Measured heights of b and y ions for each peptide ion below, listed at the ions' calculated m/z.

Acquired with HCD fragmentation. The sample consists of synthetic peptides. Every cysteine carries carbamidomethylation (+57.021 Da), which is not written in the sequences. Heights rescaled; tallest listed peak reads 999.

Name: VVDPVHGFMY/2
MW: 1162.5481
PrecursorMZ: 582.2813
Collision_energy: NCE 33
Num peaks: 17
182.081 549 y(1)
199.144 721 b(2)
313.122 157 y(2)
314.171 251 b(3)
352.690 11 b(7)(2+)
411.224 43 b(4)
425.699 59 y(7)(2+)
426.224 22 b(8)(2+)
510.292 151 b(5)
647.351 65 b(6)
654.270 999 y(5)
704.373 108 b(7)
753.339 94 y(6)
850.392 929 y(7)
965.419 945 y(8)
982.482 146 b(9)
1064.487 206 y(9)

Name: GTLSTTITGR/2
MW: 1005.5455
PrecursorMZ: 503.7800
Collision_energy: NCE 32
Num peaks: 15
159.076 113 b(2)
175.119 32 y(1)
232.140 46 y(2)
272.160 24 b(3)
274.164 4 y(5)(2+)
324.687 16 y(6)(2+)
333.188 181 y(3)
359.193 46 b(4)
446.272 202 y(4)
460.240 6 b(5)
547.320 385 y(5)
561.288 4 b(6)
648.367 515 y(6)
735.400 999 y(7)
848.484 208 y(8)

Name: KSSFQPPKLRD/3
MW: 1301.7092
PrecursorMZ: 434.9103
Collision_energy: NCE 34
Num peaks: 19
134.045 7 y(1)
216.134 22 b(2)
266.166 5 y(4)(2+)
289.650 12 b(5)(2+)
290.146 33 y(2)
303.166 14 b(3)
314.692 93 y(5)(2+)
363.219 563 y(6)(2+)
403.230 73 y(3)
427.248 14 y(7)(2+)
500.782 42 y(8)(2+)
531.325 87 y(4)
544.298 111 y(9)(2+)
578.293 44 b(5)
587.814 349 y(10)(2+)
628.378 474 y(5)
725.430 999 y(6)
853.489 67 y(7)
1000.557 16 y(8)

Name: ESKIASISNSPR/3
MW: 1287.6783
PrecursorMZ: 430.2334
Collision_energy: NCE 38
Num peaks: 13
173.092 102 b(3)(2+)
175.119 539 y(1)
217.082 115 b(2)
272.172 514 y(2)
337.185 105 y(6)(2+)
359.204 224 y(3)
458.261 67 b(4)
473.247 414 y(4)
509.264 79 b(10)(2+)
529.298 78 b(5)
560.279 999 y(5)
673.363 453 y(6)
760.395 68 y(7)